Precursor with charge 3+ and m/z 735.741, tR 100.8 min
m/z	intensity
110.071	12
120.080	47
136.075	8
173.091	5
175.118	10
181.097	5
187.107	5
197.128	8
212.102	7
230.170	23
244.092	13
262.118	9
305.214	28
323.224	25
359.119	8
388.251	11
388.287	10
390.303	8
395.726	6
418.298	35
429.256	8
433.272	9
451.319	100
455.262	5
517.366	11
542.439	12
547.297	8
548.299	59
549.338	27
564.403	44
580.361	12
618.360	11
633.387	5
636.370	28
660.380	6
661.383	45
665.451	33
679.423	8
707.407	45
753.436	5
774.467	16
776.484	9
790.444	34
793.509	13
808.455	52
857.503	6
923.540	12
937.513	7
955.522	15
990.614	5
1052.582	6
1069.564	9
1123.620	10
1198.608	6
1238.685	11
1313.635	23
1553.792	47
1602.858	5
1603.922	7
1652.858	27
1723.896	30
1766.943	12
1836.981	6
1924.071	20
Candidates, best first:
1) (+304.21)-LMSATFNEDVQTLK(+304.21) (very high)
Chemical formula: C85[13C]14H163N19[15N]4O30S | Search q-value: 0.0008 | Protein match: Probable ATP-dependent RNA helicase DDX56 (Ddx56, Q9D0R4) | Organism: Mus musculus | Observed mass: 2204.201 Da | Stretches of unproven order: none
Peak labels: 120.080 is imm(F), 173.091 is internal-AT, 244.092 is internal-NE, 262.118 is internal-FN, 305.214 is whole tag, 359.119 is internal-NED, 388.251 is y4-H2O++, 390.303 is a1, 418.298 is b1, 451.319 is y1, 549.338 is b2, 564.403 is y2, 618.360 is b3-H2O, 636.370 is b3, 665.451 is y3, 707.407 is b4, 776.484 is y4-NH3, 790.444 is b5-H2O, 793.509 is y4, 808.455 is b5, 937.513 is b6-H2O, 955.522 is b6, 1069.564 is b7, 1198.608 is b8, 1313.635 is b9

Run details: Organism(s): Mus musculus. Recorded for this sample: material: chondrocytes; extract: total protein (unenriched); fraction: 10. Protease used: trypsin. Instrument: Orbitrap Fusion Lumos.